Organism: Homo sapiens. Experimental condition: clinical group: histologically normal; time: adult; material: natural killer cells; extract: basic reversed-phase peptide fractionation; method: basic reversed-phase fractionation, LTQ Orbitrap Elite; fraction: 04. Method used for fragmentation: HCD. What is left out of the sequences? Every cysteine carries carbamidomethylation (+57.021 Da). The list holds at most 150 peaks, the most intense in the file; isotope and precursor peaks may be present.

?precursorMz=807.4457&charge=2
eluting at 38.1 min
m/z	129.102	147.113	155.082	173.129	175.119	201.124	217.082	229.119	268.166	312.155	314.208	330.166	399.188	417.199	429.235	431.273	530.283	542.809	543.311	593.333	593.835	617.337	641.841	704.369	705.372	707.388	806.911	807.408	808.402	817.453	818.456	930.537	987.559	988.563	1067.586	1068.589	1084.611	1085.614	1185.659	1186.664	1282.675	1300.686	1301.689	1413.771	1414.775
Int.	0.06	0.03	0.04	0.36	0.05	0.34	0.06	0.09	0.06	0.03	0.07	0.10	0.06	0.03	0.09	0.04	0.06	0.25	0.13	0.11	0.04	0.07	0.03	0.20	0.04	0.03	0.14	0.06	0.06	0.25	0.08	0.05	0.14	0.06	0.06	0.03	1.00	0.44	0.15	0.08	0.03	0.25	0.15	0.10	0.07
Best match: SIIDTPGILSGEKQR
Probability: 99%
Mods: none | Precursor error: -1.0 ppm | Cleavages seen: 11 of 14 | Source protein: EH domain-containing protein 1 (EHD1, Q9H4M9) | Protein positions: 150-164 | Species: Homo sapiens | Neutral mass: 1612.877 Da
Matched peaks: internal PG (155.082), a2 (173.129), y1 (175.119), b2 (201.124), internal DT (217.082), internal ID (229.119), internal PGI (268.166), internal IDT-H2O (312.155), b3 (314.208), internal IDT (330.166), b4 (429.235), y3 (431.273), b5 (530.283), y10^2 (542.809), y10^2 13C (543.311), y11^2 (593.333), y11^2 13C (593.835), y5 (617.337), y12-H2O^2 (641.841), y6 (704.369), y6 13C (705.372), y13^2 (707.388), y7 (817.453), y7 13C (818.456), y8 (930.537), y9 (987.559), y9 13C (988.563), y10-NH3 (1067.586), y10-NH3 13C (1068.589), y10 (1084.611), y10 13C (1085.614), y11 (1185.659), y11 13C (1186.664), y12-H2O (1282.675), y12 (1300.686), y12 13C (1301.689), y13 (1413.771), y13 13C (1414.775)